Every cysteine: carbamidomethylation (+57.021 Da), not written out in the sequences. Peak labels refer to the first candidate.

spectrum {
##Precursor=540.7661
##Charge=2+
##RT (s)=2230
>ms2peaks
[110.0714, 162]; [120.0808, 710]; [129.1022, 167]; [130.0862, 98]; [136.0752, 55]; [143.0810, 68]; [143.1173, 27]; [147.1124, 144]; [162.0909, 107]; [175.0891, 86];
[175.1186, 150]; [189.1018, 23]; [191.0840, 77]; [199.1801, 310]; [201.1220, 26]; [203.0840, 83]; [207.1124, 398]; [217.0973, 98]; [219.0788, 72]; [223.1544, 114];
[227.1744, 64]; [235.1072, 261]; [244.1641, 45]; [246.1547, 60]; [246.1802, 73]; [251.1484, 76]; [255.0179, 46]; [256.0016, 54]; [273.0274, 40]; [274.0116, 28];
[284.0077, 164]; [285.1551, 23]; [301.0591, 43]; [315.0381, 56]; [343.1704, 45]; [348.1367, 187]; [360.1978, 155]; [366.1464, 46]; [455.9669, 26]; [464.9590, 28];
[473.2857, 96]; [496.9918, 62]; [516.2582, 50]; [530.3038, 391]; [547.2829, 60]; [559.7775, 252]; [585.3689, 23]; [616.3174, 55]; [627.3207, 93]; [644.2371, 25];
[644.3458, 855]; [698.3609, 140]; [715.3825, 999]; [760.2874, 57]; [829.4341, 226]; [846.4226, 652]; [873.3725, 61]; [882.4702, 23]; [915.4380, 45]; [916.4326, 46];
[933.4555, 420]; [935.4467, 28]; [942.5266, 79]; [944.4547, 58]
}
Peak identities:
- y1 +R, 175.1186
- y2 +A, 246.1547
- y3 +N, 360.1978
- y4 +L, 473.2857
- y5 +G, 530.3038
- y6 +N, 644.3458
- y7 +A, 715.3825
- y8 +M, 846.4226
- y9 +S, 933.4555
- b2 +FS, 235.1072
- b3 +M, 366.1464
- y3-NH3, 343.1704
- y6-NH3, 627.3207
- y7-NH3, 698.3609
- y9-H2O, 915.4380
- y9-NH3, 916.4326
- b2-H2O, 217.0973
- b3-H2O, 348.1367
- a2, 207.1124
- internal MA-CO, 175.0891
- internal SM-CO, 191.0840
- internal MA, 203.0840
- internal SM, 219.0788
- internal NGL, 285.1551
- imm. F, 120.0808
Top candidate: FSMANGLNAR (secure, 99%)
Formula: C45H73N15O14S
Calculated mass: 1079.5182 Da
Bond coverage: 9 of 9
Organism: Homo sapiens
Residues the ladder does not order: none

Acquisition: Biological source: Homo sapiens. Fragmentation type: HCD.